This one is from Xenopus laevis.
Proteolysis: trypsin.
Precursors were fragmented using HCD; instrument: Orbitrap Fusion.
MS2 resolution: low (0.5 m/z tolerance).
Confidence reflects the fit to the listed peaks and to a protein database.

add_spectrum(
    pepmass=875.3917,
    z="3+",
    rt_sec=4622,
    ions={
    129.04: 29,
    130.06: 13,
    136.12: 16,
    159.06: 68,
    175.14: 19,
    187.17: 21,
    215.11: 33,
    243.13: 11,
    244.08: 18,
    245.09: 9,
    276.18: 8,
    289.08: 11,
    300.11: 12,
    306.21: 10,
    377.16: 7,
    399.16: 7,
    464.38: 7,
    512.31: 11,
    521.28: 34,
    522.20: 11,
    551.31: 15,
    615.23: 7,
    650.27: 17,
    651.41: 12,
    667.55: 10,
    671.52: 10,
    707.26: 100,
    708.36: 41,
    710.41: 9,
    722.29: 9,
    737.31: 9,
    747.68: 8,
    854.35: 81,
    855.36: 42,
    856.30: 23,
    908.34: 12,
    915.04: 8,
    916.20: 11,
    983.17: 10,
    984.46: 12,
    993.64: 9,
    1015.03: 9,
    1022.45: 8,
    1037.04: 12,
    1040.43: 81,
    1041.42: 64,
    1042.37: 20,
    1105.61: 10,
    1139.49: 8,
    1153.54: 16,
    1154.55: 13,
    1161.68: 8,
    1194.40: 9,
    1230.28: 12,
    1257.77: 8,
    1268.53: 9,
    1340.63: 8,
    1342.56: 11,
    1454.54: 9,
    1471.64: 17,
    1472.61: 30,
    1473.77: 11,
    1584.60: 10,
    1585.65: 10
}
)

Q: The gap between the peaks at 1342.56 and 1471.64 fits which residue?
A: The two peaks differ by 129.08; this matches glutamate (E), residue mass 129.04.

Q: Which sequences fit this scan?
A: {"ELSSFKEYGDEGEIWFGEGSMAR": "99%"}

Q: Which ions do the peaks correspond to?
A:
136.12 immonium Y
159.06 immonium W
175.14 y_1
215.11 a_2
243.13 b_2
377.16 y_3
399.16 b_4-H2O
464.38 y_4
521.28 y_5
522.20 y_5+i
650.27 y_6
707.26 y_7
708.36 y_7+i
854.35 y_8
855.36 y_8+i
984.46 b_8
1040.43 y_9
1153.54 y_10
1154.55 y_10+i
1268.53 b_11-NH3
1342.56 b_12
1454.54 b_13-NH3
1471.64 b_13
1584.60 b_14
1585.65 b_14+i